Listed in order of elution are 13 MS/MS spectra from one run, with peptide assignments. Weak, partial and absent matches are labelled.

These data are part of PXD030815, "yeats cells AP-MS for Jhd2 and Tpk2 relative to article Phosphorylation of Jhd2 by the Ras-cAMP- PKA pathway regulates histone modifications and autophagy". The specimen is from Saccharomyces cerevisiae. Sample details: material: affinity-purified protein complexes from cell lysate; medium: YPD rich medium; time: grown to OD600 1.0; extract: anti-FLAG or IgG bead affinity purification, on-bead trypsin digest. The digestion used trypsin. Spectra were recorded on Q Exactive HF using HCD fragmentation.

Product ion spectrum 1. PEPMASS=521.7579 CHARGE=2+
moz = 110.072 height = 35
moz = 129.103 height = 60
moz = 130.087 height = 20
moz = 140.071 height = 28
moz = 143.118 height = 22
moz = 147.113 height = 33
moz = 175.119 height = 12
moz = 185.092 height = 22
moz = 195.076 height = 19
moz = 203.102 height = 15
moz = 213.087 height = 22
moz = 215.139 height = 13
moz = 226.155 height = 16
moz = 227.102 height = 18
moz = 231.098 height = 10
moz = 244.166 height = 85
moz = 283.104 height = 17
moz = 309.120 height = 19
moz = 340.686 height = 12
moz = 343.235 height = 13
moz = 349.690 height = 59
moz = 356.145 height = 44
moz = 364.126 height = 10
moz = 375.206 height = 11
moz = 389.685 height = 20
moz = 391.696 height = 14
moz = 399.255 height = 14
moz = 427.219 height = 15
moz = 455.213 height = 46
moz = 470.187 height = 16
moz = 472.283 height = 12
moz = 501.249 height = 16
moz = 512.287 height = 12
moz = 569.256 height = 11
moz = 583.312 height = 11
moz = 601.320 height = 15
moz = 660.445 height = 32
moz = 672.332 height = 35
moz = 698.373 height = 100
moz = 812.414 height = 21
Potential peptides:
  ETNPEEVPK [firm]
Chemical formula: C44H71N11O18
Cleavages seen: 6 of 8
Species: Saccharomyces cerevisiae
Precursor neutral mass: 1041.501 Da
Residues the ladder does not order: E1-T2
Fragment ions:
y1-18 129.103
y1-17 130.087
y1 147.113
a2 203.102
b2-18 213.087
y2-18 226.155
internal PE 227.102
b2 231.098
y2 244.166
y6-18(2+) 340.686
y3 343.235
y6(2+) 349.690
internal PEE 356.145
internal PEEV 455.213
internal NPEE 470.187
y5-18 583.312
y5 601.320
y6 698.373
y7 812.414

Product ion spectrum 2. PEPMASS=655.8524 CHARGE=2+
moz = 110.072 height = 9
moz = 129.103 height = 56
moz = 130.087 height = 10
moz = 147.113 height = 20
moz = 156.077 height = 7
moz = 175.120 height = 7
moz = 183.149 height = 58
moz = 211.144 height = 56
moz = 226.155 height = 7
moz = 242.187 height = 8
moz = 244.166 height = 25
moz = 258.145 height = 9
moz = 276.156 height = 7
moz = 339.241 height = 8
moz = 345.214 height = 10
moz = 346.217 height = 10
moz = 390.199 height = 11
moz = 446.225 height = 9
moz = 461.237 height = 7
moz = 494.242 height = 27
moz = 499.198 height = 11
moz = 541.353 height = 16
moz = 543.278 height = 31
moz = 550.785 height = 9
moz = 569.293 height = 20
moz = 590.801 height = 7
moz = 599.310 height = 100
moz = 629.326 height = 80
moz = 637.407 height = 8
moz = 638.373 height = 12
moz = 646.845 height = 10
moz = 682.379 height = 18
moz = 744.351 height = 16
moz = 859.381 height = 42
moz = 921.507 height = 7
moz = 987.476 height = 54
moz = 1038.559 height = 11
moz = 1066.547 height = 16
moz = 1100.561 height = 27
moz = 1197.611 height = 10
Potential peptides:
  IPIKDDPAANEK [firm]
Chemical formula: C57H95N15O20
Cleavages seen: 10 of 11
Species: Saccharomyces cerevisiae
Precursor neutral mass: 1309.690 Da
Residues the ladder does not order: P7-A8
Fragment ions:
y1-18 129.103
y1-17 130.087
y1 147.113
a2 183.149
b2 211.144
internal IK 242.187
y2-18 258.145
y2 276.156
internal PIK 339.241
y3 390.199
y4 461.237
y9(2+) 494.242
y10(2+) 550.785
internal PIKDD 569.293
y11-17(2+) 590.801
y11(2+) 599.310
y6 629.326
parent-18(2+) 646.845
b6 682.379
y7 744.351
y8 859.381
b9 921.507
y9 987.476
y10 1100.561
y11 1197.611

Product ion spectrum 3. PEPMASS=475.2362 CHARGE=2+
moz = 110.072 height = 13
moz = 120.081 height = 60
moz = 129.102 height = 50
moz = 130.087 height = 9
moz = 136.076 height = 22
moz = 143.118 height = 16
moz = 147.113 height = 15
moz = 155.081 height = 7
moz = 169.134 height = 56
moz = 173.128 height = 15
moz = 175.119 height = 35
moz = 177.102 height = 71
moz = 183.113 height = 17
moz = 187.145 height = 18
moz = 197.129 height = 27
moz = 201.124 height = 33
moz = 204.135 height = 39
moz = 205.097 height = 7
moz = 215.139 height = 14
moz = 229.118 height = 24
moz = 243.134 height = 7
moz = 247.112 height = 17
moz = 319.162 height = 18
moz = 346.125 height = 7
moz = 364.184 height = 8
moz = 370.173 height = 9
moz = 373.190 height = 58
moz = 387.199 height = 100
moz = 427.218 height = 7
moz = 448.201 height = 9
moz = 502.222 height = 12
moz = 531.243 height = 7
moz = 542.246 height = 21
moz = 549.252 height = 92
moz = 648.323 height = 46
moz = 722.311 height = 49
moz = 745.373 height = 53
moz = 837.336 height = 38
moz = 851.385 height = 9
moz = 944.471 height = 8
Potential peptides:
  GFPVTEDGK [firm]
Chemical formula: C42H64N10O15
Cleavages seen: 7 of 8
Precursor neutral mass: 948.458 Da
Residues the ladder does not order: G1-F2
Fragment ions:
F immonium 120.081
y1-18 129.102
y1-17 130.087
y1 147.113
internal PV-28 169.134
internal VT-28 173.128
a2 177.102
internal VT-18 183.113
internal PV 197.129
internal VT 201.124
y2 204.135
b2 205.097
y3 319.162
internal TED 346.125
y7-18(2+) 364.184
y7(2+) 373.190
internal PVTE 427.218
y4 448.201
y5-18 531.243
internal PVTED 542.246
y5 549.252
y6 648.323
y7 745.373

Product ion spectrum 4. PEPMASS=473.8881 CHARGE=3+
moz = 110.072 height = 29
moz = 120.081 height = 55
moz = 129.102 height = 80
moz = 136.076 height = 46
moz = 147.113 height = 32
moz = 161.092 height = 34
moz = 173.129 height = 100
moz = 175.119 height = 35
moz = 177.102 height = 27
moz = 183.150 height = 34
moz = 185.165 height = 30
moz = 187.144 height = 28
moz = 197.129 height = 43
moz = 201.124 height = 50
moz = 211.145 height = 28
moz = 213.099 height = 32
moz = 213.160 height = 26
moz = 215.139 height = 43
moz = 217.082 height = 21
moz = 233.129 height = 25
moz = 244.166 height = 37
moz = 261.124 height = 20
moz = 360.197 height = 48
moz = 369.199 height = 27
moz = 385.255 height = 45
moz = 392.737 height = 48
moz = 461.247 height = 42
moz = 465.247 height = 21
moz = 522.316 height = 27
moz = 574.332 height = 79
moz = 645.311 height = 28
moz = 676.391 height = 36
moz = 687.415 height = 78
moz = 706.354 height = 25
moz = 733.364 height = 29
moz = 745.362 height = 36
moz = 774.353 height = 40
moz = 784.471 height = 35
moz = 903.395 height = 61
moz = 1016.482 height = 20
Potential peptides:
  TSNTLEEFEHGR [firm]
Chemical formula: C59H90N18O23
Cleavages seen: 6 of 11
Species: Saccharomyces cerevisiae
Precursor neutral mass: 1418.642 Da
Residues the ladder does not order: T1-T4, F8-E9, H10-G11
Fragment ions:
H immonium 110.072
F immonium 120.081
a2 161.092
y1 175.119
y3 369.199
y5 645.311
y6 774.353
y7 903.395
y8 1016.482

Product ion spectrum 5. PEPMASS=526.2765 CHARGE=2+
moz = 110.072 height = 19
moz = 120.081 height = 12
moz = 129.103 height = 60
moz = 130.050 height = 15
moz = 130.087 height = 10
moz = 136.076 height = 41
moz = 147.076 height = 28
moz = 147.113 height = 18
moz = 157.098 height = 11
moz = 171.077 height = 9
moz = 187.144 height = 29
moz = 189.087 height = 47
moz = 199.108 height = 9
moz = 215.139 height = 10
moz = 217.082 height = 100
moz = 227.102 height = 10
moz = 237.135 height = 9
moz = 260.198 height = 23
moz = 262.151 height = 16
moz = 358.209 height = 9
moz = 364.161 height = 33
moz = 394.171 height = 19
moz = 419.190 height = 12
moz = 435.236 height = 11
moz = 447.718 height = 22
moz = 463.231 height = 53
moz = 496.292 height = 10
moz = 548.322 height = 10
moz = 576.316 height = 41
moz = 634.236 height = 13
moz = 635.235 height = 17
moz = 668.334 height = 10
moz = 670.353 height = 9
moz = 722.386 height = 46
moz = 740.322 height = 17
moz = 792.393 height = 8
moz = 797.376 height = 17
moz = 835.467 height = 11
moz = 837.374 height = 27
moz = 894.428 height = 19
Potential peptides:
  SEIPEHVIQ [firm]
Chemical formula: C46H74N12O16
Cleavages seen: 5 of 8
Species: Saccharomyces cerevisiae
Precursor neutral mass: 1050.538 Da
Residues the ladder does not order: S1-E2, P4-E5, H6-V7
Fragment ions:
H immonium 110.072
y1-17 130.050
y1 147.076
a2 189.087
b2 217.082
internal PEH 364.161
internal PEHV 463.231
y4 496.292
internal PEHVI 576.316
y6 722.386
b7 792.393
y7 835.467

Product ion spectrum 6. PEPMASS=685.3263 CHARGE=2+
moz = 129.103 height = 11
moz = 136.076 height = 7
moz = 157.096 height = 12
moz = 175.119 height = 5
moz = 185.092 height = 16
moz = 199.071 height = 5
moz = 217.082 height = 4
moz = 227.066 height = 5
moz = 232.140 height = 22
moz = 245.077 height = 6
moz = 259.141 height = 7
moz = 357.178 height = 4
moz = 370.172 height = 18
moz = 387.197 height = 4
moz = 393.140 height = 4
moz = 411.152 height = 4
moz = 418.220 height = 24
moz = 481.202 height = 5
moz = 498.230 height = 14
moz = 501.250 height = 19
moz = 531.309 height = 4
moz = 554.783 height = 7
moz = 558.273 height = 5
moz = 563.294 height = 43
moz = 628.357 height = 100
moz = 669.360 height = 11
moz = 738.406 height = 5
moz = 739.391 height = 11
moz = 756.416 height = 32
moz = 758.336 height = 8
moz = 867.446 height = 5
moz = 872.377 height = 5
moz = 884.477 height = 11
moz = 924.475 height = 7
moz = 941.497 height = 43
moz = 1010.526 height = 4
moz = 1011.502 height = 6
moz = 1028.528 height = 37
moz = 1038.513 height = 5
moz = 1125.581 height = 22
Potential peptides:
  EDPSGQQPIWGR [firm]
Chemical formula: C59H88N18O20
Cleavages seen: 10 of 11
Species: Saccharomyces cerevisiae
Precursor neutral mass: 1368.638 Da
Residues the ladder does not order: E1-D2
Fragment ions:
internal PS-28 157.096
y1 175.119
internal PS 185.092
a2 217.082
b2-18 227.066
y2 232.140
b2 245.077
internal PSGQ 370.172
b4-18 411.152
y3 418.220
internal PSGQQ 498.230
y4 531.309
y10-17(2+) 554.783
y10(2+) 563.294
y5 628.357
y6-17 739.391
y6 756.416
y7-17 867.446
y7 884.477
y8-17 924.475
y8 941.497
y9-18 1010.526
y9-17 1011.502
y9 1028.528
y10 1125.581

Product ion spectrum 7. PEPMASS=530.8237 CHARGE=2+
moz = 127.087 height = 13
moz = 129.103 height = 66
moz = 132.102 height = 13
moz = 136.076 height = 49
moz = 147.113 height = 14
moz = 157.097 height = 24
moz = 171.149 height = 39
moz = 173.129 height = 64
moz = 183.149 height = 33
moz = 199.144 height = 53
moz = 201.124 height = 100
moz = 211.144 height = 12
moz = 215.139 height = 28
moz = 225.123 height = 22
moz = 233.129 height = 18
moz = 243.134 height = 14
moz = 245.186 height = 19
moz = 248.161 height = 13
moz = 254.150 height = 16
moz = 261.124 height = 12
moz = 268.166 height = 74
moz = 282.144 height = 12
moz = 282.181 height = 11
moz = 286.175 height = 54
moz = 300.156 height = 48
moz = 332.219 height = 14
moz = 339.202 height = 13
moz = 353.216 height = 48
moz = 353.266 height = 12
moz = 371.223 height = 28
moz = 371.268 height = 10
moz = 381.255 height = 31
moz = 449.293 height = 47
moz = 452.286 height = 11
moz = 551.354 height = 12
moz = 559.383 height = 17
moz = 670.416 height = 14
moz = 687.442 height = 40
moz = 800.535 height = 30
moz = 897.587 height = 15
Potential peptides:
  YPIQLVVTK [firm]
Chemical formula: C51H85N11O13
Cleavages seen: 6 of 8
Species: Saccharomyces cerevisiae
Precursor neutral mass: 1059.633 Da
Residues the ladder does not order: L5-V7
Fragment ions:
y1-18 129.103
Y immonium 136.076
y1 147.113
y4-17(2+) 215.139
a2 233.129
y2 248.161
b2 261.124
internal PIQ 339.202
y8(2+) 449.293
internal PIQL 452.286
internal PIQLV 551.354
y5 559.383
y6-17 670.416
y6 687.442
y8 897.587

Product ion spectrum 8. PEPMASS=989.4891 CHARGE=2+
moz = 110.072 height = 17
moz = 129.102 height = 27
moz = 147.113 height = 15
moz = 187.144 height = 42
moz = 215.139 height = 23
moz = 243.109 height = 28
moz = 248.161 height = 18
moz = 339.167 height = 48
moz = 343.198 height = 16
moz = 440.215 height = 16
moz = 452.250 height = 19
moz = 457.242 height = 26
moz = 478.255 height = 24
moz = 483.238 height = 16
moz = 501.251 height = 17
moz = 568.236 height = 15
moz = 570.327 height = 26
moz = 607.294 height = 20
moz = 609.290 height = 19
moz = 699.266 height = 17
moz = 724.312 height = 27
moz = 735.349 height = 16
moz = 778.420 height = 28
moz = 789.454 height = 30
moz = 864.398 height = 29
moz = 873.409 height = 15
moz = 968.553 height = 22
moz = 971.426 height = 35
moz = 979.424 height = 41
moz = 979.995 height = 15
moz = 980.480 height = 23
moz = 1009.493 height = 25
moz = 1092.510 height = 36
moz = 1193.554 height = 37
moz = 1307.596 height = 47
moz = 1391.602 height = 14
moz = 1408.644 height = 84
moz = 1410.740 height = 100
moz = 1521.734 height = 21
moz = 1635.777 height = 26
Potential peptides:
  TLQNLTNTLDEQETETK [good]
Chemical formula: C81H136N22O35
Cleavages seen: 14 of 16
Species: Saccharomyces cerevisiae
Precursor neutral mass: 1976.964 Da
Residues the ladder does not order: T1-L2, T14-E15
Fragment ions:
y1-18 129.102
y1 147.113
a2 187.144
b2 215.139
internal QN 243.109
y2 248.161
b3 343.198
b4-17 440.215
b4 457.242
y4 478.255
b5 570.327
y5 607.294
y6 735.349
y7 864.398
y15-18(2+) 873.409
y8 979.424
parent-18(2+) 980.480
y9 1092.510
y10 1193.554
y11 1307.596
y12 1408.644
y13 1521.734
y14 1635.777

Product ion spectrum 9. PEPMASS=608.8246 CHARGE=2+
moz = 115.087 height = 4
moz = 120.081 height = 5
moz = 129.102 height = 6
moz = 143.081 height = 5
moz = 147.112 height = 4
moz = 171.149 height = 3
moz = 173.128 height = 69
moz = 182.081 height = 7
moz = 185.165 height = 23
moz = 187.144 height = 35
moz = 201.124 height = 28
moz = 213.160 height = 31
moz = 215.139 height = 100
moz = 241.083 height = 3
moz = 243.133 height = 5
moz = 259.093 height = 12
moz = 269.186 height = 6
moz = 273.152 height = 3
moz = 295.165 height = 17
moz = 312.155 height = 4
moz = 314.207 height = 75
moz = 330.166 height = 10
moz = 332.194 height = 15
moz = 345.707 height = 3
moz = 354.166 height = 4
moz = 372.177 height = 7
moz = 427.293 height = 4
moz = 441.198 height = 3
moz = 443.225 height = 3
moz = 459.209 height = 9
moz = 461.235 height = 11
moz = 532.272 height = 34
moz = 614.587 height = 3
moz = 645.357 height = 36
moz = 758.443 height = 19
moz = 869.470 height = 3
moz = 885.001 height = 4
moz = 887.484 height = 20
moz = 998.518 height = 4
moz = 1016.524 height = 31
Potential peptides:
  SLEEIIAEGQK [firm]
Chemical formula: C52H89N13O20
Cleavages seen: 8 of 10
Species: Saccharomyces cerevisiae
Precursor neutral mass: 1215.635 Da
Residues the ladder does not order: S1-L2, G9-Q10
Fragment ions:
y1-18 129.102
y1 147.112
a2 173.128
b2 201.124
internal LE-28 215.139
internal EE-18 241.083
internal LE 243.133
internal EE 259.093
b3-18 312.155
b3 330.166
y3 332.194
internal LEE-18 354.166
internal LEE 372.177
b4-18 441.198
y4-18 443.225
b4 459.209
y4 461.235
y5 532.272
y6 645.357
y7 758.443
y8-18 869.470
y8 887.484
y9-18 998.518
y9 1016.524

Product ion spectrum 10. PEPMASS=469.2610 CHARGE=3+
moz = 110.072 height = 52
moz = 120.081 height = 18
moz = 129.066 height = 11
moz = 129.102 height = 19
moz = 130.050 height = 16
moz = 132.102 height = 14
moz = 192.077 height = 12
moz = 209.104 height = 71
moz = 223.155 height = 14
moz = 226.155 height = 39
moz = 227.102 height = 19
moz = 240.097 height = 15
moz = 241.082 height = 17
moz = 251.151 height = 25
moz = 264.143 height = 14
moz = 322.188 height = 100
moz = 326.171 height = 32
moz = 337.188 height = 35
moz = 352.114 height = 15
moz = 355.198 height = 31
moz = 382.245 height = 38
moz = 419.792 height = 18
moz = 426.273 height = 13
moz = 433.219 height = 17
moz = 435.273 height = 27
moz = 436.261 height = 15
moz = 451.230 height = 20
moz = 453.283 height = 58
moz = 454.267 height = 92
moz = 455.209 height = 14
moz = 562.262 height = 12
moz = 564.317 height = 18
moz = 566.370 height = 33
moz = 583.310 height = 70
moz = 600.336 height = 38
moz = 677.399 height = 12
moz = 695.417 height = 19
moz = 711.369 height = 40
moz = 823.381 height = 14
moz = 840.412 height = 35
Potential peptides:
  KPEVEQELAHIL [firm]
Chemical formula: C63H104N16O20
Cleavages seen: 9 of 11
Species: Saccharomyces cerevisiae
Precursor neutral mass: 1404.761 Da
Residues the ladder does not order: K1-P2, H10-I11
Fragment ions:
H immonium 110.072
y1 132.102
internal AH 209.104
internal HI-28 223.155
b2 226.155
internal PE 227.102
internal HI 251.151
internal LAH 322.188
internal PEV 326.171
b3-18 337.188
b3 355.198
y3 382.245
a4 426.273
y4-18 435.273
b4-18 436.261
internal ELAH 451.230
y4 453.283
b4 454.267
y5 566.370
b5 583.310
y6-18 677.399
y6 695.417
b6 711.369
b7-17 823.381
b7 840.412

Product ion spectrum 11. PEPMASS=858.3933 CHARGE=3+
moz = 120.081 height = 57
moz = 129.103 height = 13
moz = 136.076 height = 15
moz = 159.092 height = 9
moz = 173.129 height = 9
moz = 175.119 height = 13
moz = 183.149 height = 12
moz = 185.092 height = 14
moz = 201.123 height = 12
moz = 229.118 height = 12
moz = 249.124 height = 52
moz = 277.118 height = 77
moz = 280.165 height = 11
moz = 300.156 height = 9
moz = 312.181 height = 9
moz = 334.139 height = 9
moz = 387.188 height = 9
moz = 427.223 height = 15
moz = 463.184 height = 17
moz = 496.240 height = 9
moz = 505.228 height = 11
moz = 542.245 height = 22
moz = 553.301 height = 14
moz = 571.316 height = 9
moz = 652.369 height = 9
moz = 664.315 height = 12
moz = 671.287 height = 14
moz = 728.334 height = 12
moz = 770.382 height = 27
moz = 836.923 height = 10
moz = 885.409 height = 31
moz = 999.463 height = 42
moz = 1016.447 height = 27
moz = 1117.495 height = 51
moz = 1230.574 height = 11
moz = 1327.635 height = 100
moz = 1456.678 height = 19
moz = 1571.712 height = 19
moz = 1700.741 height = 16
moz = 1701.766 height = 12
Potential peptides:
  FEIDAPSIEDEPITMDSEELHR [firm]
Chemical formula: C110H169N27O42S
Cleavages seen: 14 of 21
Species: Saccharomyces cerevisiae
Precursor neutral mass: 2572.158 Da
Residues the ladder does not order: F1-E2, I3-D4, P6-I8, S17-L20
Fragment ions:
F immonium 120.081
internal SI-28 173.129
y1 175.119
internal PS 185.092
internal SI 201.123
internal ID 229.118
a2 249.124
b2 277.118
internal IDA 300.156
y2 312.181
b4 505.228
internal PSIED 542.245
y11(2+) 664.315
internal PSIEDE 671.287
y6 770.382
y7 885.409
y17(2+) 999.463
y8 1016.447
b10 1117.495
y10 1230.574
y11 1327.635
b13 1456.678
y13 1571.712
y14 1700.741

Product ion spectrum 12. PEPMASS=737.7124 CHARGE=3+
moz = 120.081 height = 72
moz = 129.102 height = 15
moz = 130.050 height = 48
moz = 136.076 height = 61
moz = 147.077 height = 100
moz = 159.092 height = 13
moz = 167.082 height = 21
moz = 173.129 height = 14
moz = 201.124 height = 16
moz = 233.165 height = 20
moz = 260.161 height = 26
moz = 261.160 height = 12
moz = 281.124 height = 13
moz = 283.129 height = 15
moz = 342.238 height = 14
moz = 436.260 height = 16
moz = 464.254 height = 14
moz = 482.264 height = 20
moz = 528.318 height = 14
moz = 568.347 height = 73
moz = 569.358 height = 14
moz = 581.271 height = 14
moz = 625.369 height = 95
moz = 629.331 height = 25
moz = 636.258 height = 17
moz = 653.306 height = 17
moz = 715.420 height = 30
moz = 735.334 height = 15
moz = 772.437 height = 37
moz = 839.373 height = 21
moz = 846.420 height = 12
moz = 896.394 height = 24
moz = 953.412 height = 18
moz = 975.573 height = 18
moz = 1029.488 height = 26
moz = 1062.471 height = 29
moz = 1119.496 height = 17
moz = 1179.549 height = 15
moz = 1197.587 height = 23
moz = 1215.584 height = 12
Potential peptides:
  C[Carbamidomethyl]PAPNLE[Carbamidomethyl]GGPSVFIFPPNIK [speculative]
Precursor neutral mass: 2210.115 Da
Fragment ions:
F immonium 120.081
y1-18 129.102
y5 568.347
b6 653.306
y6 715.420
b7 839.373
b8 896.394
b9 953.412
y8 975.573
b11-18 1119.496

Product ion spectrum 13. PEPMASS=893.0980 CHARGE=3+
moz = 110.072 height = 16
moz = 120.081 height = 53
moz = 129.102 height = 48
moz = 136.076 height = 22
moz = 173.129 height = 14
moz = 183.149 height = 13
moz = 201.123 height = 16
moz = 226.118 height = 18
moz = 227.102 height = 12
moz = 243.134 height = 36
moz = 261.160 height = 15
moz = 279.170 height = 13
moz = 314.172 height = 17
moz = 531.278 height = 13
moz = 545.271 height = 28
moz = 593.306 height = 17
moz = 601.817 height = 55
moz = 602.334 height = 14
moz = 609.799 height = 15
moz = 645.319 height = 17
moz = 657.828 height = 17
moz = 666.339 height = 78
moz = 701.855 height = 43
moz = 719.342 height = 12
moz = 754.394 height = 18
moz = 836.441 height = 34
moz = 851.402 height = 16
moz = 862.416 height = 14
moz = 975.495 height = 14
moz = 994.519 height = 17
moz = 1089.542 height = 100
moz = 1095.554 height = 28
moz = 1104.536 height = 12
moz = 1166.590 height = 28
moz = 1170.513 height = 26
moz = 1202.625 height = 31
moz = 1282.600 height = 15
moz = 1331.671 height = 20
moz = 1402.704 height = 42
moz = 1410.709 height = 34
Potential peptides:
  DKPEFSFFDGPPFATGTPHYGHIL [good]
Chemical formula: C128H173N29O35
Cleavages seen: 9 of 23
Species: Saccharomyces cerevisiae
Precursor neutral mass: 2676.272 Da
Residues the ladder does not order: D1-E4, F5-F7, F8-G10, P12-F13, G16-T17, P18-H19, Y20-L24
Fragment ions:
H immonium 110.072
F immonium 120.081
Y immonium 136.076
b2-18 226.118
b2-17 227.102
y5 602.334
y14(2+) 754.394
y7 836.441
b7 851.402
y9 994.519
y10 1095.554
y20(2+) 1104.536
y11 1166.590
b10 1170.513
y13 1410.709